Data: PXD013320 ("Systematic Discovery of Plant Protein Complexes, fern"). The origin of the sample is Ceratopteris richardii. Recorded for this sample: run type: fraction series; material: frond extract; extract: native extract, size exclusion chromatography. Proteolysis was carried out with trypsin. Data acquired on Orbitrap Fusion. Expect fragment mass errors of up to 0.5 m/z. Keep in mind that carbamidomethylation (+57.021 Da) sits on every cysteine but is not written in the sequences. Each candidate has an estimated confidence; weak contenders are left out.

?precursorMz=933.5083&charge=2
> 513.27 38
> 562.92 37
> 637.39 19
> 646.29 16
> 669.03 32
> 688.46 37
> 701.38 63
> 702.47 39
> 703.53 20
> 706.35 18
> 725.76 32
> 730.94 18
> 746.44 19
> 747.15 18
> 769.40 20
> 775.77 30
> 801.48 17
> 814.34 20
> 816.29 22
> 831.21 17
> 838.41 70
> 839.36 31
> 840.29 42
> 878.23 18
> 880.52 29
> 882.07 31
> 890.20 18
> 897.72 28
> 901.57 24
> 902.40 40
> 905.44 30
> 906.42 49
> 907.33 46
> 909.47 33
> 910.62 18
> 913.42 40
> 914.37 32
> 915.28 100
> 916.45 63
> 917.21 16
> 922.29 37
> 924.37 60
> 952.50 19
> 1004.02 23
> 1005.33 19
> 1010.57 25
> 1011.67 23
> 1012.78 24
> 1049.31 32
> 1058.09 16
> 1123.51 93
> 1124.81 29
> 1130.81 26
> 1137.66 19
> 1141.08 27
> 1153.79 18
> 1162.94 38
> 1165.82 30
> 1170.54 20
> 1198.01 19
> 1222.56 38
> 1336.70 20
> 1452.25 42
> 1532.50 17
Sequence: SQTVDLVLTAHPTQSIR
Assignment confidence: firm, 99%
Mods: none
Monoisotopic mass: 1865.0007 Da
Mass error: +0.7 ppm
Matched intensity: 25%
Protein match: phosphoenolpyruvate carboxylase (KP509_20G053500, A0A8T2SG43)
Neutral mass: 1865.002 Da
Order not shown by the fragments: Q2-L6, L8-T9, P12-Q14, S15-R17
Matched peaks: [(701.38, "y6"), (838.41, "y7"), (909.47, "y8"), (1123.51, "y10"), (1222.56, "y11"), (890.20, "y16++"), (746.44, "b14++"), (513.27, "b5-H2O"), (1010.57, "y9 or b10-H2O"), (924.37, "precursor-H2O++"), (839.36, "y7 13C"), (910.62, "y8 13C")]